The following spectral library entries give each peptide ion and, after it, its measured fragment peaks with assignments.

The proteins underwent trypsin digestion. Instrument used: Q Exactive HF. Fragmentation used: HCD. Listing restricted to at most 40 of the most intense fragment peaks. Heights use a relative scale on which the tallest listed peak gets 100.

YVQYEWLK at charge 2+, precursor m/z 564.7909
101.072=9.9 immonium Q
102.056=9.6 immonium E
110.072=10.7
120.082=14.8
129.103=12.1 y1-H2O
130.065=5.4
130.087=8.8 y1-NH3
136.076=100.0 immonium Y
143.119=26.7
147.113=14.3 y1
159.092=28.9 immonium W
159.112=6.2
167.093=5.5
171.114=7.6
173.129=6.9
175.120=11.8
197.129=13.5
199.181=55.6
215.140=37.6
225.124=14.4
227.176=45.3
235.145=49.2 a2
243.135=8.9
245.188=6.1
260.198=7.2 y2
263.140=5.9 b2
274.188=53.8
300.154=8.6
341.195=6.8
367.235=9.7
421.173=8.5 QYE internal
446.278=7.2 y3
587.358=14.1
674.322=5.7
716.397=35.6
738.386=8.2 y5
849.418=9.5 y6-NH3
866.442=10.0 y6
886.503=22.7
900.504=6.7
Confidence in the match: 0.99

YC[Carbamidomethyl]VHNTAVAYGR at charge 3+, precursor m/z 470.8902
110.072=32.0 immonium H
119.049=9.0
120.081=4.0
129.103=13.3
130.087=3.7
133.043=3.6 immonium C(cam)
136.076=100.0 immonium Y
143.118=4.6 AV-CO internal
147.044=4.2
147.113=5.2
158.092=11.4 y1-NH3
171.113=3.8 AV internal
175.119=19.8 y1
181.097=13.9
207.113=10.3
215.115=9.7 y2-NH3
232.112=5.7
232.140=9.3 y2
237.135=7.9 VH internal
252.109=8.2 HN internal
324.102=5.0 b2
337.639=5.3 b5 2+
365.654=3.9
374.168=5.5
378.178=8.9 y3-NH3
379.155=6.8 b6-H2O 2+
388.167=3.9 b6 2+
395.204=21.2 y3
397.165=6.3 C[Carbamidomethyl]VH internal
466.241=48.2 y4
494.753=4.0 y9 2+
560.225=4.4 b4
565.310=28.0 y5
636.350=10.3 y6
674.274=4.5 b5
737.396=7.0 y7
757.309=3.8 b6-H2O
834.416=4.0 y8-NH3
846.359=4.8 b7
851.436=13.8 y8
Confidence in the match: 0.99

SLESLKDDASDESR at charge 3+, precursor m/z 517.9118
101.073=5.5
102.057=4.1 immonium E
110.073=2.6
120.082=8.0
128.109=3.9
129.104=42.8
130.088=3.3
136.077=4.8
143.119=4.4
147.114=5.3
157.135=3.8
158.094=3.0 y1-NH3
173.131=100.0 a2
175.121=11.0 y1
176.022=2.2
189.089=2.2 ES-CO internal
199.074=4.6 ES-H2O internal
201.126=16.6 b2
215.143=3.0
217.085=5.5 ES internal
226.121=2.4
242.190=3.9 LK internal
262.154=12.5 y2
312.160=2.6 b3-H2O
391.198=9.7 y3
506.225=4.7 y4
511.729=9.9 y9 2+
568.268=2.2 y10 2+
593.260=9.3 y5
611.788=3.8 y11 2+
630.337=2.3
658.803=2.2
664.295=7.3 y6
665.309=2.5
667.302=6.5 y12-H2O 2+
676.313=9.2 y12 2+
779.323=8.4 y7
851.409=2.8
894.355=19.7 y8
1022.446=5.9 y9
Confidence in the match: 0.99

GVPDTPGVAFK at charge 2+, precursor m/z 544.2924
101.071=18.8
102.055=27.8
120.081=29.2 immonium F
129.066=71.8
129.102=100.0 a2
130.086=28.7 y1-NH3
136.076=63.7
147.076=17.5
147.113=41.9 y1
158.092=19.4
167.081=19.3
175.119=43.3
183.149=51.3
185.092=25.1
195.076=39.8
201.123=41.7
211.144=30.8
212.102=70.2
213.087=71.4
230.113=35.6
240.097=86.3
258.107=37.0
314.134=26.3 PDT internal
324.229=20.7
325.185=23.6 PGVA internal
338.134=25.4
338.182=19.1
392.218=43.2
437.249=51.6
455.262=25.4
466.247=30.6 y9 2+
505.296=43.0
552.276=55.0
618.368=92.9 y6
715.337=81.4
719.411=30.7 y7
828.418=37.2
828.535=20.3
829.527=25.2
834.434=32.5 y8
Confidence in the match: 0.99